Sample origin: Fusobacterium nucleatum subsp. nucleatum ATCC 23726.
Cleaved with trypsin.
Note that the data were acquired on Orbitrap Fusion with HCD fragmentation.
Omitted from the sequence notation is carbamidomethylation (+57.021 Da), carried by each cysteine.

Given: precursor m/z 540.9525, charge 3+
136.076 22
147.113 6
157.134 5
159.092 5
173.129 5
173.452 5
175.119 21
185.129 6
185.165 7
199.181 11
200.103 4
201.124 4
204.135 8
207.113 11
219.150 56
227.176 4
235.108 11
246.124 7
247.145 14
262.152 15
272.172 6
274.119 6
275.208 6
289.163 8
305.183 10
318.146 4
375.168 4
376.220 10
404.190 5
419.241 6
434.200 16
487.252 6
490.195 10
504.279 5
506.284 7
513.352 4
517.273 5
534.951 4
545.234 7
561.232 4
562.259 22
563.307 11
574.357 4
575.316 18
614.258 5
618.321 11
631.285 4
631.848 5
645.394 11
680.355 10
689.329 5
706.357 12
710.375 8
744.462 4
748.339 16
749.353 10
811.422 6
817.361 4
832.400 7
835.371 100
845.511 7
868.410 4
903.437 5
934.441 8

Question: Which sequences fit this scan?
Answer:
1. ILKPYNDAMAQATGK	99%

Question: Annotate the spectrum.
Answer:
- y1, 147.113
- y2, 204.135
- y3, 305.183
- y4, 376.220
- y5, 504.279
- y6, 575.316
- y7, 706.357
- b2, 227.176
- y5-NH3, 487.252
- y7-NH3, 689.329
- a2, 199.181
- p-H2O³⁺, 534.951
- imm Y, 136.076
Likely also present: FVSWQSGDR, 2+, precursor 541.26. Ions: y1 175.119, b2 247.145, y4 434.200, y5 562.259, y6 748.339, y7 835.371, y8 934.441